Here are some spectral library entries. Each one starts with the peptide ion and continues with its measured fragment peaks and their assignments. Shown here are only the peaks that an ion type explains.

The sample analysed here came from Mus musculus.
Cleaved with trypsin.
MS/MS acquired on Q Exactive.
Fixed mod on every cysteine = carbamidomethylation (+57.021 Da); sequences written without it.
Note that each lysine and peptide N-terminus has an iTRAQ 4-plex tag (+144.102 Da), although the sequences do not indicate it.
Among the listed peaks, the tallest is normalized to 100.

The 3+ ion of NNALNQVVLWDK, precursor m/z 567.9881
101.071 | 7.6 Q immonium
145.108 | 10.0 whole tag
159.092 | 21.5 W immonium
228.134 | 5.0 internal LN
243.108 | 8.7 internal NQ
259.152 | 3.7 b1
288.151 | 7.4 y3-NH3^2
291.215 | 100.0 y1
344.696 | 6.9 y4-NH3^2
373.195 | 15.2 b2
406.241 | 44.5 y2
416.237 | 8.5 a3
444.232 | 72.4 b3
529.319 | 5.7 a4
557.316 | 55.5 b4
575.289 | 3.8 y3-NH3
592.321 | 66.3 y3
671.360 | 40.3 b5
705.406 | 44.6 y4
771.424 | 6.4 a6
782.392 | 8.1 b6-NH3
799.418 | 74.7 b6
804.474 | 29.0 y5
870.493 | 3.0 a7
881.461 | 4.5 b7-NH3
898.487 | 18.8 b7
903.546 | 3.7 y6
997.556 | 6.5 b8
Probability: 0.99

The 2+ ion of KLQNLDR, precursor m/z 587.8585
112.087 | 6.3 R-NH3 immonium
145.108 | 20.7 whole tag
157.108 | 3.9 y1-H2O
158.092 | 7.6 y1-NH3
175.119 | 100.0 y1
273.119 | 6.6 y2-NH3
290.146 | 5.8 y2
386.749 | 29.9 b4^2
389.312 | 3.8 a1
403.229 | 4.2 y3
417.307 | 9.8 b1
443.291 | 7.6 b5^2
500.246 | 5.9 y4-NH3
500.806 | 19.6 b6^2
502.397 | 4.7 a2
517.273 | 8.8 y4
530.392 | 8.0 b2
578.854 | 6.2 p-H2O^2
579.351 | 13.7 p-NH3^2
628.305 | 9.3 y5-NH3
645.331 | 11.2 y5
658.448 | 7.3 b3
758.416 | 32.3 y6
772.492 | 19.4 b4
885.573 | 6.1 b5
1000.604 | 30.3 b6
Probability: 0.99

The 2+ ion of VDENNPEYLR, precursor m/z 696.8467
136.076 | 24.8 Y immonium
145.108 | 69.3 whole tag
158.092 | 16.7 y1-NH3
175.119 | 100.0 y1
199.108 | 7.0 internal PE-CO
216.182 | 18.0 a1
227.102 | 26.2 internal PE
244.177 | 18.6 b1
271.176 | 11.9 y2-NH3
288.203 | 20.8 y2
359.204 | 36.6 b2
390.165 | 23.5 internal PEY
434.241 | 12.4 y3-NH3
451.266 | 30.9 y3
460.252 | 8.7 a3
473.162 | 5.5 internal DENN
488.247 | 17.7 b3
602.290 | 24.2 b4
660.335 | 17.3 y5-NH3
677.362 | 50.9 y5
688.334 | 12.6 p-NH3^2
699.308 | 8.0 b5-NH3
716.334 | 46.0 b5
774.378 | 14.8 y6-NH3
791.404 | 18.5 y6
888.415 | 6.5 y7-NH3
905.446 | 35.5 y7
925.402 | 5.3 b7-NH3
942.432 | 11.0 b7
1016.478 | 8.5 y8-H2O
1034.489 | 47.7 y8
1132.492 | 9.3 y9-NH3
1149.516 | 59.9 y9
Probability: 0.99

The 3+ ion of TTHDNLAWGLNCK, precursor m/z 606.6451
110.071 | 5.8 H immonium
143.118 | 3.4 internal GL-CO
145.108 | 6.3 whole tag
159.092 | 34.2 W immonium
171.113 | 3.1 internal GL
242.635 | 5.6 b3^2
244.108 | 4.1 internal WG
291.214 | 22.6 y1
300.149 | 30.2 b4^2
347.205 | 2.3 b2
348.165 | 2.5 b5-H2O^2
348.657 | 8.1 b5-NH3^2
357.170 | 100.0 b5^2
413.712 | 21.1 b6^2
434.218 | 2.1 y2-NH3
449.231 | 4.9 b7^2
451.245 | 23.9 y2
456.271 | 5.0 a3
484.265 | 3.8 b3
542.273 | 2.0 b8^2
548.263 | 7.2 y3-NH3
565.289 | 27.6 y3
570.782 | 8.7 b9^2
599.291 | 15.7 b4
678.373 | 10.1 y4
695.324 | 2.5 b5-H2O
713.334 | 24.4 b5
718.368 | 3.7 y5-NH3
735.394 | 37.9 y5
798.425 | 5.0 a6
826.419 | 13.9 b6
880.434 | 2.0 b7-NH3
897.456 | 11.9 b7
904.446 | 4.4 y6-NH3
921.474 | 17.7 y6
992.511 | 5.2 y7
Probability: 0.99

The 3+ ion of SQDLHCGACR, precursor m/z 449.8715
110.071 | 84.0 H immonium
112.087 | 3.4 R-NH3 immonium
133.043 | 13.6 C(cam) immonium
145.109 | 27.1 whole tag
158.092 | 6.5 y1-NH3
175.119 | 23.8 y1
218.059 | 6.9 internal CG
223.155 | 3.9 internal LH-CO
232.140 | 16.5 b1
251.150 | 6.8 internal LH
289.097 | 10.3 internal CGA
298.096 | 5.0 internal HC
318.123 | 11.4 y2-NH3
335.149 | 4.3 y2
360.201 | 7.7 b2
363.187 | 3.3 b5^2
380.652 | 9.9 y6^2
389.160 | 3.4 y3-NH3
463.208 | 33.9 y4
475.226 | 100.0 b3
560.315 | 4.5 a4
588.310 | 16.6 b4
606.210 | 10.0 y5-NH3
623.238 | 61.6 y5
760.297 | 8.7 y6
Probability: 0.99